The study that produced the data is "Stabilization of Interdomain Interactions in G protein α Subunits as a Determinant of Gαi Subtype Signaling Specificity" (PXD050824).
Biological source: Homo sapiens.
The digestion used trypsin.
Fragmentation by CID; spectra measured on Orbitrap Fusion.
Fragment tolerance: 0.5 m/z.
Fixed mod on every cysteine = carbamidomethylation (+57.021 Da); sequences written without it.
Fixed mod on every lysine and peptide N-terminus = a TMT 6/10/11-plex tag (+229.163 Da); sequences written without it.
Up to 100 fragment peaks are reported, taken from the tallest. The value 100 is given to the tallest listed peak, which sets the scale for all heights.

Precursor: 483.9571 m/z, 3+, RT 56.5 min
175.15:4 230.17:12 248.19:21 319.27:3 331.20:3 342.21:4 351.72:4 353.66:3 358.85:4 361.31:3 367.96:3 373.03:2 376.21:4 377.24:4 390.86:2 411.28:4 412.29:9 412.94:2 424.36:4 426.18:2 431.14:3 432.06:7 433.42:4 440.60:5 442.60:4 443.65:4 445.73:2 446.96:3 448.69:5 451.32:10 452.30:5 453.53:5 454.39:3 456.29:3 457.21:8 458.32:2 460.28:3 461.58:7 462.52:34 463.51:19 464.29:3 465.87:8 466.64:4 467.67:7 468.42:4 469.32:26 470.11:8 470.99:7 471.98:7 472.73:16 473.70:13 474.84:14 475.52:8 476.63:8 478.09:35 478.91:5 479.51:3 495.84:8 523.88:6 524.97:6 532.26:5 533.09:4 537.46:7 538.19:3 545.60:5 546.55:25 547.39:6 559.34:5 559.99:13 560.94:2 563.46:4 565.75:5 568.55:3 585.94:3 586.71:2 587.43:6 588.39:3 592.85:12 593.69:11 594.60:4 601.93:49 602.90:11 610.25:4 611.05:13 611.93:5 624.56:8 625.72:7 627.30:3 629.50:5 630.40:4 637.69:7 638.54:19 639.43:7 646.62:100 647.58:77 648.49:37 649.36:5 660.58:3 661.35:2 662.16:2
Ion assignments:
  175.15 y1 +R
  460.28 y4 +TPS
  546.55 b5^2
  638.54 b7^2 +PS
  478.09 parent-H2O^3
Proposed peptide: FKQQTPSR
Conf.: probable
Mods: only the fixed ones
Monoisotopic mass: 1448.8505 Da
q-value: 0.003
Protein match: DENN domain-containing protein 4C (DENND4C, Q5VZ89)
Position in protein: 1310-1317
Organism: Homo sapiens